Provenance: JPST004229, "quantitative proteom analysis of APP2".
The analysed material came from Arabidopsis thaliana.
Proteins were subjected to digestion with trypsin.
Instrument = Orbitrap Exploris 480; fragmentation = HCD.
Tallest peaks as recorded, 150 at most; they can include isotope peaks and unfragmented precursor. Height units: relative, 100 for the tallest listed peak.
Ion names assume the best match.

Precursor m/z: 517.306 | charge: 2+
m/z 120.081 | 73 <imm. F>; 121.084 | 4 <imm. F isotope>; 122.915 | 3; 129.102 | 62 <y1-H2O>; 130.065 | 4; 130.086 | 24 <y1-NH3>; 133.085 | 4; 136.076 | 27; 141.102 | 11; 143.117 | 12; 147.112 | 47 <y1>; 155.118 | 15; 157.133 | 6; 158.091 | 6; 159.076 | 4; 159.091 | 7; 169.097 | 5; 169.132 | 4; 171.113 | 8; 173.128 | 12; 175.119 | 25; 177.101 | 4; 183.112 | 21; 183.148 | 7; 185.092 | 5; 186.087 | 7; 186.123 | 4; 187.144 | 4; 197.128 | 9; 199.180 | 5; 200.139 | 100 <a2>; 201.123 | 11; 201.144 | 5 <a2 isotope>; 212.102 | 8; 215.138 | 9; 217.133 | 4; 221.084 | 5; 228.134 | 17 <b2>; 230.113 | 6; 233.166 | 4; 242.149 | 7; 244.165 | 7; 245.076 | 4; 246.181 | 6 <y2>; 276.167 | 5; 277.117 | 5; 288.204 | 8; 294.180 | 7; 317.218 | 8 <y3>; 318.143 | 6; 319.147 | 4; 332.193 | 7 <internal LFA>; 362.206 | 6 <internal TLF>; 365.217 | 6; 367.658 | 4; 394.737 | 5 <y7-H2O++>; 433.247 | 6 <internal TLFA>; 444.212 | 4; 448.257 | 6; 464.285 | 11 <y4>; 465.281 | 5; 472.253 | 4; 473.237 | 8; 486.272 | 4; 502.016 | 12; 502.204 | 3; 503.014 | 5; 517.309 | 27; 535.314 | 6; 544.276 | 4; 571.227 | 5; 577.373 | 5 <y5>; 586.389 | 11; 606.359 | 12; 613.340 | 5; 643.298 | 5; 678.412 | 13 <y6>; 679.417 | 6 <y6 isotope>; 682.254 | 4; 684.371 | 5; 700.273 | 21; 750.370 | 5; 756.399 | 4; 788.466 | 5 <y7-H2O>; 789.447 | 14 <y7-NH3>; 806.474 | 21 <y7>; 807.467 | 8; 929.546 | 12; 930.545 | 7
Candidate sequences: {"NIQTLFAVK": 0.99}
Chemical formula: C48H80N12O13
Calculated monoisotopic mass: 1032.5968 Da
Cleavages seen: 7 of 8
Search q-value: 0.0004
Measured neutral mass: 1032.597 Da
Order not fixed by the main ion series: N1-I2